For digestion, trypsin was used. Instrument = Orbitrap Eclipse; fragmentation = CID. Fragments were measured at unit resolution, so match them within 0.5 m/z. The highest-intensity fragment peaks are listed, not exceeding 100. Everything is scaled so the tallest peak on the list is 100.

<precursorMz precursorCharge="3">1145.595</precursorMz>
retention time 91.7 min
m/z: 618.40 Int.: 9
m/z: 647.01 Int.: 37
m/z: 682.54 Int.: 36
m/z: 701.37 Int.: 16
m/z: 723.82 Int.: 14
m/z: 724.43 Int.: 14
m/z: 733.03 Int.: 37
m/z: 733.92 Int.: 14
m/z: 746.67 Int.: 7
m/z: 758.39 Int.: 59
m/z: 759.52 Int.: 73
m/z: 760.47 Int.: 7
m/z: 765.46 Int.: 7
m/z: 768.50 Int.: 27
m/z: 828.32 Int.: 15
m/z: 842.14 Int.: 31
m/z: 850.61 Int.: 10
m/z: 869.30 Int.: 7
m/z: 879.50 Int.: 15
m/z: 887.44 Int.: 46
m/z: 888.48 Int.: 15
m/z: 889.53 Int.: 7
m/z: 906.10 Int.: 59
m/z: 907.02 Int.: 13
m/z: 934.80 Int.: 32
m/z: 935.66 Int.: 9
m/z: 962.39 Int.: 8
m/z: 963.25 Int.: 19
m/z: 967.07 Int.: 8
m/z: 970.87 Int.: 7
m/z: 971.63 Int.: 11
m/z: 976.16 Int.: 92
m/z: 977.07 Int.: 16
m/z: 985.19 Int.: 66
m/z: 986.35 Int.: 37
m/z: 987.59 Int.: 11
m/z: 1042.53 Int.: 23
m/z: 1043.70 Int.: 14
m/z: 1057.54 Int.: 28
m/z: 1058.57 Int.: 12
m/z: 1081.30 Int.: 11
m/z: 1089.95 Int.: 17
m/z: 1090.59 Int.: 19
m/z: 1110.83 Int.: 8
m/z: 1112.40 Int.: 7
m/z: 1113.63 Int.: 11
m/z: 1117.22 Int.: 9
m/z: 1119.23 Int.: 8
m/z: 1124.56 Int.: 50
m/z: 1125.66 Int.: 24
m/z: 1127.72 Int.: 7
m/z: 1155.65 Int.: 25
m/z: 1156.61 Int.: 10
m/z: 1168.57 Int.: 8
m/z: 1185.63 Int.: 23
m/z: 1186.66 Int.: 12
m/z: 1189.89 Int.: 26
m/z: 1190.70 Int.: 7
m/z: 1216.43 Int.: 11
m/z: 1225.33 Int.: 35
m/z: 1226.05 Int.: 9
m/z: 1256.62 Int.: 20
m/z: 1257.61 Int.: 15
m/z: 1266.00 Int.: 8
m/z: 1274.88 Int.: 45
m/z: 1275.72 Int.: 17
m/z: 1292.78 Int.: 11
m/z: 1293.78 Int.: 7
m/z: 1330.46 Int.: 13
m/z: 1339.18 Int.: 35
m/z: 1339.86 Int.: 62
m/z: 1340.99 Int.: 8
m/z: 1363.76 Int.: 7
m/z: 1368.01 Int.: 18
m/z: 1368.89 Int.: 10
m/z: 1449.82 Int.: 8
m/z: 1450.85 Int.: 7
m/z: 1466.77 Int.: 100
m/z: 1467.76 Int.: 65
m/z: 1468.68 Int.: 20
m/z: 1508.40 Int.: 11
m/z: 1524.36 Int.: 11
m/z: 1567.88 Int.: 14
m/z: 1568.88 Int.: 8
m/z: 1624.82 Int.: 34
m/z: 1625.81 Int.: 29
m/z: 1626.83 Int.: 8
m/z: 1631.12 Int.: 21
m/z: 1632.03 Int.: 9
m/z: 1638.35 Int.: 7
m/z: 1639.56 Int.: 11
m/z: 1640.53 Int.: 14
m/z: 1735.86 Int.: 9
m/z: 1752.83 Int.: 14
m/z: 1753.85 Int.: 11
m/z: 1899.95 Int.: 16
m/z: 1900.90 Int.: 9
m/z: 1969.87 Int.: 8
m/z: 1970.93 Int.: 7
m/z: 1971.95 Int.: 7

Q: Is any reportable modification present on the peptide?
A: Yes, the peptide has a TMTpro tag on the N-terminus.

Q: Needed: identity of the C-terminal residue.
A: Arginine, written R.

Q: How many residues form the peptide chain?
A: 29 residues long.

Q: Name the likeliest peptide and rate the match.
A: (+304.21)-DVVFNYLHATAFQGTPLAQAVEGPSENVR
Conf.: 0.99

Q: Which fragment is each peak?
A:
618.40	b3
647.01	b8++
682.54	b9++
701.37	y6
733.03	b10++
758.39	y7
765.46	b4
768.50	b11++
842.14	b12++
879.50	b5
887.44	y8
888.48	y8 isotope
906.10	b13++
934.80	b14++
976.16	b15-H2O++
985.19	b15++
1042.53	b6
1043.70	b6 isotope
1057.54	y10
1058.57	y10 isotope
1081.30	b17-H2O++
1089.95	b17++
1127.72	a7
1155.65	b7
1156.61	b7 isotope
1168.57	y11-NH3
1185.63	y11
1186.66	y11 isotope
1189.89	b19++
1225.33	b20++
1256.62	y12
1257.61	y12 isotope
1274.88	b21++
1292.78	b8
1293.78	b8 isotope
1339.18	b22++
1363.76	b9
1368.01	b23++
1466.77	y14
1467.76	y14 isotope
1508.40	y28++
1524.36	b26++
1567.88	y15
1568.88	y15 isotope
1624.82	y16
1625.81	y16 isotope
1631.12	b28++
1735.86	y17-NH3
1752.83	y17
1753.85	y17 isotope
1899.95	y18
1900.90	y18 isotope